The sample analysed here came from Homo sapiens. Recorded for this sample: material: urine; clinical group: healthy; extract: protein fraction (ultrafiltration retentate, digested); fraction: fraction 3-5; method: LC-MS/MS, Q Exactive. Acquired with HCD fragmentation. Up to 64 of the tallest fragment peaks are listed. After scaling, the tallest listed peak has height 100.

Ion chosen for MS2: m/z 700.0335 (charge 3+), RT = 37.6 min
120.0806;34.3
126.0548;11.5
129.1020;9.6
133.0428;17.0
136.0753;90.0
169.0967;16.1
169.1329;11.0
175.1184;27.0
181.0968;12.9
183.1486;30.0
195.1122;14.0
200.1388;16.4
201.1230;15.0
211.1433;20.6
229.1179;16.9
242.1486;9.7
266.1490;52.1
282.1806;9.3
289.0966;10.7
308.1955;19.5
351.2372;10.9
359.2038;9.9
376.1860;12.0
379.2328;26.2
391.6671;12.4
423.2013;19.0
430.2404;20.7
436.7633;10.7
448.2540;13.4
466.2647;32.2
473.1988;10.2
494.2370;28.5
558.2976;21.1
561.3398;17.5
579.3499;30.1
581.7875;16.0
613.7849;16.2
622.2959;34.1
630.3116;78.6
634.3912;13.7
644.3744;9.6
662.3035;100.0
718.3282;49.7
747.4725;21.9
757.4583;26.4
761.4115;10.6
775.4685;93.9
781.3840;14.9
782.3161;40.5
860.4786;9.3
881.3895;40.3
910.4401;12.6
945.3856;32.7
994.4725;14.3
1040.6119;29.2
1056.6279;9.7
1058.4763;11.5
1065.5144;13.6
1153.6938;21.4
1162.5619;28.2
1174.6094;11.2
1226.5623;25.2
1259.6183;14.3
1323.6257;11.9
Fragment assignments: Imm-C(cam) 133.0428 | Imm-Y 136.0753 | internal-PA 169.0967 | y1+ 175.1184 | a2+ 183.1486 | internal-PP 195.1122 | b2+ 211.1433 | internal-PPA 266.1490 | internal-PAL 282.1806 | internal-C[+57.0215]Q 289.0966 | b3+ 308.1955 | y3-CH4SO+ 359.2038 | internal-PPAL 379.2328 | y6++ 391.6671 | y3+ 423.2013 | y4-CH4SO+ 430.2404 | internal-PPLGT 466.2647 | y7++ 473.1988 | y4+ 494.2370 | y5-CH4SO+ 558.2976 | b6-H2O+ 561.3398 | b6+ 579.3499 | y10-CH4SO++ 581.7875 | y10++ 613.7849 | y5+ 622.2959 | y6-CH4SO+ 718.3282 | a8+ 747.4725 | b8-H2O+ 757.4583 | b8+ 775.4685 | y7-CH4SO+ 881.3895 | y7+ 945.3856 | y8-CH4SO+ 994.4725 | b11+ 1040.6119 | y8+ 1058.4763 | y9-CH4SO+ 1065.5144 | b12+ 1153.6938 | y10-CH4SO+ 1162.5619 | y10+ 1226.5623 | y11-CH4SO+ 1259.6183 | y11+ 1323.6257
Best match: LPPLGTPVPPALYC[+57.0215]QATM[+15.9949]R
Chance of being right: 99%
PTMs: carbamidomethylation on C14 and oxidation on M18 | Theoretical neutral mass: 2097.0751 Da | Intensity explained: 68% | Cleavages seen: 12 of 18 | Species: Homo sapiens | Observed mass: 2097.079 Da | Order taken from the database: L1-P2, L4-T6, P7-V8, P10-A11, T17-M18